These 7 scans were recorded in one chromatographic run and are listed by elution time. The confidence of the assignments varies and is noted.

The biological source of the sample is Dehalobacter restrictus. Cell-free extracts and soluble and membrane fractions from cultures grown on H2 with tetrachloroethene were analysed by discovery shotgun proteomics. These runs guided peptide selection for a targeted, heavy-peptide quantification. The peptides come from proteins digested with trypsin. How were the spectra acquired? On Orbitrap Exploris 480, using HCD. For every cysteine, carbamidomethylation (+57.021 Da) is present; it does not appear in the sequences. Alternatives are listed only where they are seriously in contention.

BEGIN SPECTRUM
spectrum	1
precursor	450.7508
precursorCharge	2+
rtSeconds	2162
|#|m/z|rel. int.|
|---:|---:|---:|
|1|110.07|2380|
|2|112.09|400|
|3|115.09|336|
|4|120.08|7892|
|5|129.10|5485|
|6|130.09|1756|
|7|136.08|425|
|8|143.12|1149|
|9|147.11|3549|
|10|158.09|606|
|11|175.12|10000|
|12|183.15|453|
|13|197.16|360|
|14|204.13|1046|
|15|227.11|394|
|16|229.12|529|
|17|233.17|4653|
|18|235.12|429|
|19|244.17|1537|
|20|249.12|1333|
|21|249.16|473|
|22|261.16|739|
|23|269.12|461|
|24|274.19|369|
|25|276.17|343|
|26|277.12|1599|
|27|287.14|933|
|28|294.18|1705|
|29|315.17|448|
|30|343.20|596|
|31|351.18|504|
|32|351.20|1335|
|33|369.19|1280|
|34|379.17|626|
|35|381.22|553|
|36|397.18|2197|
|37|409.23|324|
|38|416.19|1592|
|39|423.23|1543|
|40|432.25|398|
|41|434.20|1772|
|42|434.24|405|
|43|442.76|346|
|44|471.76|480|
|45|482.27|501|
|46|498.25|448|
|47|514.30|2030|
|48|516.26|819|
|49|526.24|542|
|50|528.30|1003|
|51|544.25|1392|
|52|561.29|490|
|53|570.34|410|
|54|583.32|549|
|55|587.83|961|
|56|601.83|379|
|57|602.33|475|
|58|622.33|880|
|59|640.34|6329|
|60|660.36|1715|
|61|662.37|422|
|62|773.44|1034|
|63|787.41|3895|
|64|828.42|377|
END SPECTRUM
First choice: IFGTTHPK
Est. probability: 0.99
Competing matches: none close
Matched intensity: 47%
Specificity: one end was not made by the enzyme
Order taken from the database: none
What each peak is: {"y1+": 147.11, "y2+": 244.17, "y3+": 381.22, "y4+": 482.27, "y5+": 583.32, "y6+": 640.34, "y7+": 787.41, "b2+": 261.16, "y1-H2O+": 129.10, "y1-NH3+": 130.09, "y6-H2O+": 622.33, "a2+": 233.17, "internal GTTH": 397.18, "imm H": 110.07, "imm F": 120.08}

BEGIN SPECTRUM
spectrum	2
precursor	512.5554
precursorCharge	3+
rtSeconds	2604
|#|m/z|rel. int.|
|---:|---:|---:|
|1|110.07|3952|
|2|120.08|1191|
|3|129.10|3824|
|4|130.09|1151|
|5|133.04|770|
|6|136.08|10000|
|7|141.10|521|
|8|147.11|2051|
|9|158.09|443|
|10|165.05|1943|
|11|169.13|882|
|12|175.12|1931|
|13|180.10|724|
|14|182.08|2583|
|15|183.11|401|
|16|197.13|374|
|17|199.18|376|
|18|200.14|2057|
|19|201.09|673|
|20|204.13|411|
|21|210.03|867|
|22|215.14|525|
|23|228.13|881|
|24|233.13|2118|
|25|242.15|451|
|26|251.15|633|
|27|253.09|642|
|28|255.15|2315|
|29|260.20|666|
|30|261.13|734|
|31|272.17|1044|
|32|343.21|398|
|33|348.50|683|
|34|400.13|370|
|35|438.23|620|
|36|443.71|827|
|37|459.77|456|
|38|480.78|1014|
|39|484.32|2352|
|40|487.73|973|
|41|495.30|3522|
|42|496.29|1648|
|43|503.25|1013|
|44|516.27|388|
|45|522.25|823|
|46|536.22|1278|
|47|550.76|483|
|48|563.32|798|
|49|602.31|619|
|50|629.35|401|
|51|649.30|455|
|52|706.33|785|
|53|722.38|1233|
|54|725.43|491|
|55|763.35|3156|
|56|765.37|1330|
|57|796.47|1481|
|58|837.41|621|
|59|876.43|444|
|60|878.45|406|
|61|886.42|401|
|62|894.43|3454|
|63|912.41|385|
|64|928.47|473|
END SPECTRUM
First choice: LQHHICANCGYY
Est. probability: 0.75
Competing matches: none close
What each peak is: {"y1+": 182.08, "b2+": 242.15, "b4+": 516.27, "b5+": 629.35, "b8++": 487.73, "imm H": 110.07, "imm C(cam)": 133.04, "imm Y": 136.08}

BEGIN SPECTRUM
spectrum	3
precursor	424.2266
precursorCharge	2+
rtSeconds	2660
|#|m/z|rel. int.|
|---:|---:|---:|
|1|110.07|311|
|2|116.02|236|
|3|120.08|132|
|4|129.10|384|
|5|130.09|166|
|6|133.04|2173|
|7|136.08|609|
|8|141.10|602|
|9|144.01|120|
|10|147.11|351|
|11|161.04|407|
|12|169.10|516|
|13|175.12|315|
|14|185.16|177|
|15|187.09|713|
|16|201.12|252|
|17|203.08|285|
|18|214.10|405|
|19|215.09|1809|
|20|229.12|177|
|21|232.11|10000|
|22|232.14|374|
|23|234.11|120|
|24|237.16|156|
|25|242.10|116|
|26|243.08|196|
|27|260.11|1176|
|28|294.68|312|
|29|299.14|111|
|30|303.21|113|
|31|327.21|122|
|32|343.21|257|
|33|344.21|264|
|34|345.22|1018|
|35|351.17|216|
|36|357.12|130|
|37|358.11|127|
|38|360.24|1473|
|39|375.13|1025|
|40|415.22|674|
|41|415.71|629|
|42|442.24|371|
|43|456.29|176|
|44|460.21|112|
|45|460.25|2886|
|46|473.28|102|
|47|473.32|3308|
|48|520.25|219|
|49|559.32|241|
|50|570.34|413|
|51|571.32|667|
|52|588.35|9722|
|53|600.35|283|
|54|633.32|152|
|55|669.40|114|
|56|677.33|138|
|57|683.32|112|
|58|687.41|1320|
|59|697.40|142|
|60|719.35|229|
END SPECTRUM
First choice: CVDLGRK
Est. probability: 0.99
Competing matches: none close
Matched intensity: 73%
Specificity: one end was not made by the enzyme
Order taken from the database: none
What each peak is: {"y1+": 147.11, "y2+": 303.21, "y3+": 360.24, "y4+": 473.32, "y4++": 237.16, "y5+": 588.35, "y5++": 294.68, "y6+": 687.41, "y6++": 344.21, "b2+": 260.11, "b3+": 375.13, "b6++": 351.17, "y1-H2O+": 129.10, "y1-NH3+": 130.09, "y3-NH3+": 343.21, "y4-NH3+": 456.29, "y5-H2O+": 570.34, "y5-NH3+": 571.32, "y6-H2O+": 669.40, "b2-H2O+": 242.10, "b3-H2O+": 357.12, "a1+": 133.04, "a2+": 232.11, "prec-H2O++": 415.22, "prec-NH3++": 415.71, "internal DL-CO": 201.12, "internal DL": 229.12, "internal LGR": 327.21, "internal DLGR": 442.24}

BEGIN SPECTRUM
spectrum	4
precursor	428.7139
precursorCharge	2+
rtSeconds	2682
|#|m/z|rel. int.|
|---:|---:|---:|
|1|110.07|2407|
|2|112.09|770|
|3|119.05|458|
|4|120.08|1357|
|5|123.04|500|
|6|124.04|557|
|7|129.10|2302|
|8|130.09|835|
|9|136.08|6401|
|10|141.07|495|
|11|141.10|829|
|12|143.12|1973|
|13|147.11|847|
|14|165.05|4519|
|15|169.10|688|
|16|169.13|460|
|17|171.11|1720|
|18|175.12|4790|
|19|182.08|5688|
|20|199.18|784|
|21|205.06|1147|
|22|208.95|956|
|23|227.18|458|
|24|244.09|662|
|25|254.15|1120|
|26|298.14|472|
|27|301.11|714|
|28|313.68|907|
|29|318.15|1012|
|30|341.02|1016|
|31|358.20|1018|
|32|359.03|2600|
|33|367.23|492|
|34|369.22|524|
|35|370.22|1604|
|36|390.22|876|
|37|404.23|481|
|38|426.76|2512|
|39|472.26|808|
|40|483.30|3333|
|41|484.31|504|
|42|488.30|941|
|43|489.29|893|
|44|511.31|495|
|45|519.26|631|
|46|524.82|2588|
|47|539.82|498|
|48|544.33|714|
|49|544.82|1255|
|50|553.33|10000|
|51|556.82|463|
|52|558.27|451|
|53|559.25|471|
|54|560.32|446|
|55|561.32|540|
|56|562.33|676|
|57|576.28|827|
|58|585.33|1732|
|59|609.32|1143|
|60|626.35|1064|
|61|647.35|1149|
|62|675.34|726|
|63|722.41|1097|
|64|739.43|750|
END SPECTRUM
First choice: KFNEGVY
Est. probability: 0.40
Competing matches: none close
What each peak is: {"y1+": 182.08, "b3+": 390.22, "b4+": 519.26, "b5+": 576.28, "b6+": 675.34, "b5-H2O+": 558.27, "b5-NH3+": 559.25, "a6+": 647.35, "imm F": 120.08, "imm Y": 136.08}

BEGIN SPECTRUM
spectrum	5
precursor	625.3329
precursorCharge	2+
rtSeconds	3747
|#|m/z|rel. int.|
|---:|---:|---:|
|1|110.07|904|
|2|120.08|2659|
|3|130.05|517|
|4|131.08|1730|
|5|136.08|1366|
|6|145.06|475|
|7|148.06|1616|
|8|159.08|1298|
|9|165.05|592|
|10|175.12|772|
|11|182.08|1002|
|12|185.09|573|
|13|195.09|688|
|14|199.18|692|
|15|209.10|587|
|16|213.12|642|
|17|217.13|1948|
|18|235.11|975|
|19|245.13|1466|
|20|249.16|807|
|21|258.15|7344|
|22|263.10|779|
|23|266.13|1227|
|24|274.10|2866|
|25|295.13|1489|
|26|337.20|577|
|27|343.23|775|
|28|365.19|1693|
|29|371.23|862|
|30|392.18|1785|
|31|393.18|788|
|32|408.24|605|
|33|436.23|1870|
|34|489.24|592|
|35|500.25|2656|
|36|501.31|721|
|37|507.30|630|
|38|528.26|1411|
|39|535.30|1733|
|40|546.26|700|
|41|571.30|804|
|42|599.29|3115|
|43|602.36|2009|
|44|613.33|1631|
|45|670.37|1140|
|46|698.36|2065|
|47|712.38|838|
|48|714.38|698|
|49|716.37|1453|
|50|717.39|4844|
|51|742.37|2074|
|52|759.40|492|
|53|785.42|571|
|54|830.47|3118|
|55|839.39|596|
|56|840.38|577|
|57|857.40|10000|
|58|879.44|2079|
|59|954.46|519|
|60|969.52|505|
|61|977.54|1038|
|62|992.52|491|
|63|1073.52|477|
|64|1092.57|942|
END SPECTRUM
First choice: SGLIYGIGHAVY
Est. probability: 0.99
Competing matches: none close
Matched intensity: 20%
Specificity: one end was not made by the enzyme
Order taken from the database: S1-G2, G6-I7, H9-A10
What each peak is: {"y1+": 182.08, "y4+": 489.24, "y5+": 546.26, "y7+": 716.37, "y8+": 879.44, "y9+": 992.52, "b2+": 145.06, "b3+": 258.15, "b4+": 371.23, "b10+": 969.52, "a4+": 343.23, "imm H": 110.07, "imm Y": 136.08}

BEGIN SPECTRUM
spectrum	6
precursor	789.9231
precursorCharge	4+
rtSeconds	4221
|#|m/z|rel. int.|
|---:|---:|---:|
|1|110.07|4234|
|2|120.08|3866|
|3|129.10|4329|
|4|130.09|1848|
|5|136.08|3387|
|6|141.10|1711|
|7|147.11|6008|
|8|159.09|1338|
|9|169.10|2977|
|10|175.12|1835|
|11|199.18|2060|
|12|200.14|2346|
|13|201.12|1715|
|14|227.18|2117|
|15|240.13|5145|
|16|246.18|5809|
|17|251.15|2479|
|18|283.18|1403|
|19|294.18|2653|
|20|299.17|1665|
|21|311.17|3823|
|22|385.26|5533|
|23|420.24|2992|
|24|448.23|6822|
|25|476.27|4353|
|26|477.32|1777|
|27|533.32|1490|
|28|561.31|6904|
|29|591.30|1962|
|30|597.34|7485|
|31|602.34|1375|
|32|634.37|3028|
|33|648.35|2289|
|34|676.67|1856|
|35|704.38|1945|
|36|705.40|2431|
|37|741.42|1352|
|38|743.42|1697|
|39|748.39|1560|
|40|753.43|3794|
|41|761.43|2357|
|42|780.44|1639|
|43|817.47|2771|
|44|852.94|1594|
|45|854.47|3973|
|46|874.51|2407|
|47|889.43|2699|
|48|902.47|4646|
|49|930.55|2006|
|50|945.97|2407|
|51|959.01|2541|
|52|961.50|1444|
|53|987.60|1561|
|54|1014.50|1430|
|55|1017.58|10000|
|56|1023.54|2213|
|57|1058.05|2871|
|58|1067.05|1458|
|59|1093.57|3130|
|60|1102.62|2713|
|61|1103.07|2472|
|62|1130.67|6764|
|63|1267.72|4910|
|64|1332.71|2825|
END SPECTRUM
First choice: RIGPFEVESALAEHPAVLESAVTGVPDPIR
Est. probability: 0.90
Competing matches: none close
Matched intensity: 26%
Specificity: one end was not made by the enzyme
Order taken from the database: R1-A16, A21-V22, G24-V25, P26-D27, P28-I29
What each peak is: {"y1+": 175.12, "y3+": 385.26, "y5+": 597.34, "y5++": 299.17, "y7+": 753.43, "y8+": 854.47, "b16++": 852.94, "b17++": 902.47, "b18++": 959.01, "b19++": 1023.54, "b20++": 1067.05, "b20-H2O++": 1058.05, "b21-H2O++": 1093.57, "imm H": 110.07, "imm F": 120.08}

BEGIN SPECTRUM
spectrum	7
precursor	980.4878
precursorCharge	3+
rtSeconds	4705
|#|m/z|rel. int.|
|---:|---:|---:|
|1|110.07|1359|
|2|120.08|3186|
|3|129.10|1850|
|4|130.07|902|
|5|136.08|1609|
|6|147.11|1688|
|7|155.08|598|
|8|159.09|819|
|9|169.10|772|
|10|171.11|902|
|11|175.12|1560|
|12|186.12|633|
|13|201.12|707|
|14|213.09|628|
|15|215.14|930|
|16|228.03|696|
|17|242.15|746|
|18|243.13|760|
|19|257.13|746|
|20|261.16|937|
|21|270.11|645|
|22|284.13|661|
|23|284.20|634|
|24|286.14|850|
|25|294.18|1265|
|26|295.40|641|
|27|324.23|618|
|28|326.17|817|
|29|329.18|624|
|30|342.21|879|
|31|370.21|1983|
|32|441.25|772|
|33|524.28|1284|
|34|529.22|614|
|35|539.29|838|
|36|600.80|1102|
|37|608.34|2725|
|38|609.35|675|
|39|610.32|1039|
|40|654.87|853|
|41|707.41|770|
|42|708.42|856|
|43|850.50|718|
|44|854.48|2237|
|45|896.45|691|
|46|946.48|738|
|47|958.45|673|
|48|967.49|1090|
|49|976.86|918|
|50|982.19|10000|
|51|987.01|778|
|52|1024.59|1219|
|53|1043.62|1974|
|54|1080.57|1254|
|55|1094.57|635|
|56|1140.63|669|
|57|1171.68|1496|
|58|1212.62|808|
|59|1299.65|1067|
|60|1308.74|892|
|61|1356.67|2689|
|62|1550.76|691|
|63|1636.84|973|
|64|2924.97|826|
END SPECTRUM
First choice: AAGGIATPADAALMMQLGCDGIFVGSGIFK
Est. probability: 0.90
Competing matches: none close
Matched intensity: 40%
Specificity: one end was not made by the enzyme
Order taken from the database: A1-G4, T7-A11, M14-L17, C19-D20, G21-I22, G25-I28
What each peak is: {"y1+": 147.11, "y2+": 294.18, "y6+": 608.34, "y7+": 707.41, "y8+": 854.48, "y10+": 1024.59, "y12+": 1299.65, "y13+": 1356.67, "b4+": 257.13, "b5+": 370.21, "b6+": 441.25, "b11+": 896.45, "b12+": 967.49, "b13+": 1080.57, "y1-H2O+": 129.10, "b7-H2O+": 524.28, "a5+": 342.21, "internal GIA": 242.15, "internal PAD": 284.13, "internal DGI": 286.14, "internal PADAAL": 539.29, "imm F": 120.08}